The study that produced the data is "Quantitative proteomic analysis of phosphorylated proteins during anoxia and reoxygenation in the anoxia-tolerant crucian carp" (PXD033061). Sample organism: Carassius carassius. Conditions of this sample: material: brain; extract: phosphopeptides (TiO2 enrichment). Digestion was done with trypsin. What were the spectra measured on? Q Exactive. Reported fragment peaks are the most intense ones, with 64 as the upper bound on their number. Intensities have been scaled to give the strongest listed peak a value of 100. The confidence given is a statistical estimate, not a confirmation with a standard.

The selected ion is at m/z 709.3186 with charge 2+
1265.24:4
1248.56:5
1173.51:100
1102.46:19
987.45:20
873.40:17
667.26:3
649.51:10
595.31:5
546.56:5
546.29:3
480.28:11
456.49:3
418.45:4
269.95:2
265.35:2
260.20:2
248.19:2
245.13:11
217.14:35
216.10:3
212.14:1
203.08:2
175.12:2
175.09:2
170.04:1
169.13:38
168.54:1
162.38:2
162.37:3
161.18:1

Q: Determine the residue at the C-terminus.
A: K (lysine).

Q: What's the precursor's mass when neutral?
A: Using (m/z − 1.00728) × 2, the mass is 1416.623 Da.

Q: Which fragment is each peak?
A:
  175.09 internal MA-CO
  203.08 internal MA
  217.14 a2
  245.13 b2
  260.20 y2
  480.28 y4
  595.31 y5
  873.40 y7
  987.45 y8
  1102.46 y9
  1173.51 y10

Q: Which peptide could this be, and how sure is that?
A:
  LMADNYDDGYLK (almost certain)

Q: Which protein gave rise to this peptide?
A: ELKS/Rab6-interacting/CAST family member 1a isoform X1 (erc1a, A0A6P6JDB9, Carassius auratus), residues 936 to 947; it is shared, with other genes numbering 1.